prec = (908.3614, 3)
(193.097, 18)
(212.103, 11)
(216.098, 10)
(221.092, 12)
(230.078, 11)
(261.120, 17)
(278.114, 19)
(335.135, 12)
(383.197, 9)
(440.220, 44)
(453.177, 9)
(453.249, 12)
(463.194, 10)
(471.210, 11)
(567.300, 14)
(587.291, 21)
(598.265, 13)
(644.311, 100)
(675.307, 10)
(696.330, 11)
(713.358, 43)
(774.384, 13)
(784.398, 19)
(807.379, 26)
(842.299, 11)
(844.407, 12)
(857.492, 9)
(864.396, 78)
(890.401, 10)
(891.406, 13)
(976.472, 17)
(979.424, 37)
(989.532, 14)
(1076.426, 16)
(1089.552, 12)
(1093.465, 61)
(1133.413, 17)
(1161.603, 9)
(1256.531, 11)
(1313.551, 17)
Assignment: GAYGGGYGGYDDYNGYNDGYGFGSDR(+6)
Certainty: good
Chemical formula: C113[13C]6H149N31O44
Error: +1.8 ppm
Cleavages seen: 12 of 25
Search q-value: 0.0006
Organism: Homo sapiens
Measured neutral mass: 2722.062 Da
Peaks accounted for:
internal-YG-CO 193.097
y4-NH3 2+ 212.103
internal-YG 221.092
internal-ND 230.078
internal-YN 278.114
internal-YNG 335.135
y3 383.197
y4 440.220
b6 463.194
y5 587.291
y6 644.311
y7 807.379
y8 864.396
y9 979.424
y10 1093.465
b12 1133.413
y11 1256.531
y12 1313.551

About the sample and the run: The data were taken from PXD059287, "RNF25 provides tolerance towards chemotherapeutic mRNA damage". Derived from Homo sapiens. Sample details: strain: HAP1; material: cells; dose: 5 µM; time: 4 hours; extract: diGly (ubiquitin remnant) peptide enrichment. Peptides were generated by digestion with trypsin. Peptides were fragmented with HCD and the spectra were recorded on Q Exactive Plus.